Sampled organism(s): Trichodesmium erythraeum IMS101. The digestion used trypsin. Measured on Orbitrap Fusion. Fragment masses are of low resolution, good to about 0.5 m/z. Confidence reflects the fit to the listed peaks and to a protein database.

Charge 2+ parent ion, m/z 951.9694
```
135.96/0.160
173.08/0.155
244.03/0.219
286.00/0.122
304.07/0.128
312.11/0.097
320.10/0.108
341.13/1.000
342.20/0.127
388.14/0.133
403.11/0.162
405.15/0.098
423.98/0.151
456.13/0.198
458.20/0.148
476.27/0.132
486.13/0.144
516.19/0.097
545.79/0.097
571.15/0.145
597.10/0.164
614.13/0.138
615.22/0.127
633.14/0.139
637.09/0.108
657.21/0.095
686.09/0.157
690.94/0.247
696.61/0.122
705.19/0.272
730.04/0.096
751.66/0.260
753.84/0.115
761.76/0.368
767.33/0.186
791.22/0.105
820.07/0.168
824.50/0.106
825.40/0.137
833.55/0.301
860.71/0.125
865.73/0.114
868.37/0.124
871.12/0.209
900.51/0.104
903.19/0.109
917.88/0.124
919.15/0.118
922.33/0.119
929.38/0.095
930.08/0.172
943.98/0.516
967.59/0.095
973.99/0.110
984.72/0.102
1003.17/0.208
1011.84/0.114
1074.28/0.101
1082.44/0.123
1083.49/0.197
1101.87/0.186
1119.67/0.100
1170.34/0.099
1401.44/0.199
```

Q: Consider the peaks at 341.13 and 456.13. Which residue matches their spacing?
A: The gap comes to 115.00. The residue that fits is aspartate (D), residue mass 115.03.

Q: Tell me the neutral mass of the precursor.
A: A neutral mass of 1901.924 Da follows from (m/z − 1.00728) × 2.

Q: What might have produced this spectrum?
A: TVSDTFAVDVTPVDDPPK
Conf.: secure, 99%

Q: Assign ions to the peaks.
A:
- y(3)+, 341.13
- y(2)+, 244.03
- y(4)+, 456.13
- y(7)+, 767.33
- b(4)+, 403.11
- a(2)+, 173.08
- y(5)+, 571.15
- b(5)-H2O+, 486.13
- b(6)-H2O+, 633.14
- y(8)+, 868.37
- y(10)+, 1082.44

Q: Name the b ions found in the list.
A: b4.